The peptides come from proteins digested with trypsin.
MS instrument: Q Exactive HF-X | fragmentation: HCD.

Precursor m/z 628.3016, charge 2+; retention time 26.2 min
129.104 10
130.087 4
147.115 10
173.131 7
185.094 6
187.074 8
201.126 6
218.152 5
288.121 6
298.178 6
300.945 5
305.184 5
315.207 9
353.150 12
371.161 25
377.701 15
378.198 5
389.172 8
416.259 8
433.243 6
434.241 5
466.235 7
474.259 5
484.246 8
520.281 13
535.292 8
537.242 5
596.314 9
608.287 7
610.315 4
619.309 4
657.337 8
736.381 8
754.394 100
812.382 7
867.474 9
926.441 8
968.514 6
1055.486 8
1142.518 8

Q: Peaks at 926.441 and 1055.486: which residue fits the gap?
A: Gap 129.045: glutamate (E), residue mass 129.043.

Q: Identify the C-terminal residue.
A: Lysine, i.e. K.

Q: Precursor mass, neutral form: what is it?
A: Take the m/z, subtract 1.00728, multiply what remains by 2, and you get 1254.589 Da.

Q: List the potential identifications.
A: LSENSEYQSAK
Match confidence: 0.99

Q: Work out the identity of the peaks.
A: y1 = 147.115, y2 = 218.152, y3 = 305.184, y4 = 433.243, y5 = 596.314, y7 = 812.382, y8 = 926.441, y9 = 1055.486, y10 = 1142.518, b2 = 201.126, y1-H2O = 129.104, y1-NH3 = 130.087, a2 = 173.131

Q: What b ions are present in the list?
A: b2.